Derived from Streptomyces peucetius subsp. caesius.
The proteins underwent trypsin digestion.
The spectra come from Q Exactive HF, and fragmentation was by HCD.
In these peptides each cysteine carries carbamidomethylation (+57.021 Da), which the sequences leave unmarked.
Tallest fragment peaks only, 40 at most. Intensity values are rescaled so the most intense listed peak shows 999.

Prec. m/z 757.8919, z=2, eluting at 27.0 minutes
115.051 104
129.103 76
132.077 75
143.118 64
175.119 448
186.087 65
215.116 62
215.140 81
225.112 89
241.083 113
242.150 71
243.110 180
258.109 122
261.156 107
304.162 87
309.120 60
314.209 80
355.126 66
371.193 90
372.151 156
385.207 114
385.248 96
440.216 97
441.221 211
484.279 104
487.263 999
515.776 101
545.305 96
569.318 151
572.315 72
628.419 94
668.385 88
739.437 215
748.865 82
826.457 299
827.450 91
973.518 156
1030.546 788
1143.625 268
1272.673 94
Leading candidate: GGQELGFSAVKHER (very strong)
Modifications: none
Formula: C65H103N21O21
Theoretical neutral mass: 1513.7637 Da
Precursor error: +3.6 ppm
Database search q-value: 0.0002
Measured neutral mass: 1513.769 Da
Order taken from the database: S8-A9
Fragment annotation:
175.12: y1
304.16: y2
441.22: y3
569.32: y4
668.39: y5
826.46: y7
973.52: y8
487.26: y8^2+
1030.55: y9
515.78: y9^2+
1143.63: y10
572.32: y10^2+
1272.67: y11
115.05: b2
243.11: b3
372.15: b4
355.13: b4-17
215.12: a3
186.09: internal-GQ
258.11: internal-QE
371.19: internal-QEL